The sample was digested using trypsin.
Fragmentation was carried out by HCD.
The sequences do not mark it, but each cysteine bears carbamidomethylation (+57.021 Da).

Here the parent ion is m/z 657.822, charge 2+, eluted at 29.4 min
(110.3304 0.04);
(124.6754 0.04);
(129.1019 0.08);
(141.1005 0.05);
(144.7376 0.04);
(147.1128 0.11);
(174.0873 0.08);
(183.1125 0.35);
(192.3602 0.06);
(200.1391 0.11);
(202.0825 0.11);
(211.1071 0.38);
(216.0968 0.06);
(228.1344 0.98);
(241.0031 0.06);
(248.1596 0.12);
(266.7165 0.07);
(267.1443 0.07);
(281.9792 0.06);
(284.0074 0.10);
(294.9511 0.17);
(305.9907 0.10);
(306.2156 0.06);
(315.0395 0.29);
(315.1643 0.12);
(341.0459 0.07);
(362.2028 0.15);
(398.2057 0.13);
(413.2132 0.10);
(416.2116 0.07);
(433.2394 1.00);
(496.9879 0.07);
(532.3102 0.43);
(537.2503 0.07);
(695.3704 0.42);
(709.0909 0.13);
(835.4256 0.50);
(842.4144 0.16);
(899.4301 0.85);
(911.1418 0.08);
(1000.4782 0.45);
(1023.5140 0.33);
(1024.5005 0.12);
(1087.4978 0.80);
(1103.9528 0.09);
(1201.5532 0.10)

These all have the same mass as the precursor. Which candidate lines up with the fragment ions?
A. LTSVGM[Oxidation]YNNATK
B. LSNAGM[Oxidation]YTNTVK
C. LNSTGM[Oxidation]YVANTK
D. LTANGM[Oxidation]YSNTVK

Answer C: LNSTGM[Oxidation]YVANTK.

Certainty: 0.99
Ions assigned:
y1-H2O 129.1019
y1 147.1128
internal NS-CO 174.0873
a2 200.1391
internal NS 202.0825
b2-NH3 211.1071
internal NT 216.0968
b2 228.1344
y2 248.1596
b3 315.1643
y3 362.2028
b4-H2O 398.2057
b4 416.2116
y4 433.2394
y5 532.3102
y6 695.3704
y8-CH4SO 835.4256
y7 842.4144
y8 899.4301
y9 1000.4782
y10-CH4SO 1023.5140
y10 1087.4978
y11 1201.5532